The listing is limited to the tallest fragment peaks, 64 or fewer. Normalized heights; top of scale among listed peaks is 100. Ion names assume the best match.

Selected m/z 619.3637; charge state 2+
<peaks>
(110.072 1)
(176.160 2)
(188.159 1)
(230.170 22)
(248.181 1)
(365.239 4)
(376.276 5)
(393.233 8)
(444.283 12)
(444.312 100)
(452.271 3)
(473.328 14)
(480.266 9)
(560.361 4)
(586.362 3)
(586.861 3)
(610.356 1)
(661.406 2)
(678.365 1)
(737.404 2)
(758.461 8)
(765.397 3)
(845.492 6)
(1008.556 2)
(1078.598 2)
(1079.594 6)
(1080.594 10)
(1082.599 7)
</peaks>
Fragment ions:
y1: 376.276
y2: 473.328
y3: 560.361
y4: 661.406
y5: 758.461
y6: 845.492
b1: 393.233
b2: 480.266
b4: 678.365
b5: 765.397
a1: 365.239
a2: 452.271
a5: 737.404
precursor-H2O^2: 610.356
cleaved tag: 230.170
Peptide candidates:
1. [TMT6plex]-YSPTSPK[TMT6plex]	0.99
Modified residues: a TMT 6/10/11-plex tag on the N-terminus and a TMT 6/10/11-plex tag on K7; Chemical formula: C51[13C]8H94N10[15N]2O16; Calculated monoisotopic mass: 1236.7120 Da; Intensity explained: 38%; Cleavages seen: 6 of 6; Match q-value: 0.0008; Source protein: DNA-directed RNA polymerase subunit (Polr2a, D4A5A6); Species: Rattus norvegicus; Precursor neutral mass: 1236.713 Da

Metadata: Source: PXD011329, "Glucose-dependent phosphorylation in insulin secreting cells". The analysed material came from Rattus norvegicus. The sample: strain: INS-1E; material: cell lysate; medium: Krebs-Ringer bicarbonate HEPES buffer; multiplexed conditions: high glucose 16.7 mM and low glucose 2.5 mM at 5, 30 and 60 min. Proteins were proteolysed with trypsin. Instrument: LTQ Orbitrap Elite.